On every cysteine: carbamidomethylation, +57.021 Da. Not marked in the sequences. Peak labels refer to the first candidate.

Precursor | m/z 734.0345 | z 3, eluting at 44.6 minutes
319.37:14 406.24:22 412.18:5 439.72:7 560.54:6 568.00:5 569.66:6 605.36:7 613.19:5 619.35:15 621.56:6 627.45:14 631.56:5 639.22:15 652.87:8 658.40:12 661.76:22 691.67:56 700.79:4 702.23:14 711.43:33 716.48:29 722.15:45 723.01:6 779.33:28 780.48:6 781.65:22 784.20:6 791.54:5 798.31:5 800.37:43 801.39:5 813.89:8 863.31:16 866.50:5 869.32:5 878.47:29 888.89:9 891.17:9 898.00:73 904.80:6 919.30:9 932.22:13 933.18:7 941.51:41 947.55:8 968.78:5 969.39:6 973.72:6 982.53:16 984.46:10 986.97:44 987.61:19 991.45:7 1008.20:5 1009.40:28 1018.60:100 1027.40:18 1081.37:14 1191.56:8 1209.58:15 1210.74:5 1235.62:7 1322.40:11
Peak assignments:
* 406.24 = y4
* 619.35 = y6 +NV
* 779.33 = y7 +C
* 878.47 = y8 +V
* 439.72 = y8²⁺
* 991.45 = y9 +I
* 781.65 = y15²⁺
* 866.50 = y17²⁺ +GL
* 986.97 = y20²⁺ +PSG
* 412.18 = b4
* 639.22 = b7 +GGL
* 982.53 = b10 +PMD
* 1209.58 = b13 +VGA
* 605.36 = b13²⁺
* 661.76 = b14²⁺ +I
* 711.43 = b15²⁺ +V
* 791.54 = b16²⁺ +C
* 898.00 = b18²⁺ +NV
* 941.51 = b19²⁺ +S
* 658.40 = y13-H2O²⁺
* 1191.56 = b13-H2O
* 652.87 = b14-H2O²⁺
* 888.89 = b18-H2O²⁺
* 1018.60 = b21-H2O²⁺
* 1027.40 = b21²⁺ or y21-H2O²⁺
* 780.48 = y7 isotope
* 1210.74 = b13 isotope
Peptide: QVPSGGLPMDVGAIVCNVSTAK (confidence 0.90)
PTMs: only the fixed ones
Calculated monoisotopic mass: 2199.1028 Da
Error: -9.6 ppm
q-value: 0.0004
Residues whose order the peaks leave open: Q1-V2, P3-S4, G6-L7, P8-D10, V11-A13, N17-V18, T20-K22

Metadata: The study's record names Acetobacterium wieringae and Anaerotignum neopropionicum DSM 3847. Experimental condition: strain: Acetobacterium wieringae strain JM + Anaerotignum neopropionicum DSM 3847; material: cell pellet; treatment: carbon monoxide with 20 mM acetate; medium: basal medium with 1 mM formate, 0.1 g/L yeast extract, 20 mM acetate, CO/N2/CO2 (50:30:20) headspace; time: day 15; extract: SDS lysate, in-gel trypsin digest; fraction: gel slice 1. The peptides come from proteins digested with trypsin. Data were collected with CID fragmentation on LTQ Orbitrap. Fragment tolerance: 0.5 m/z.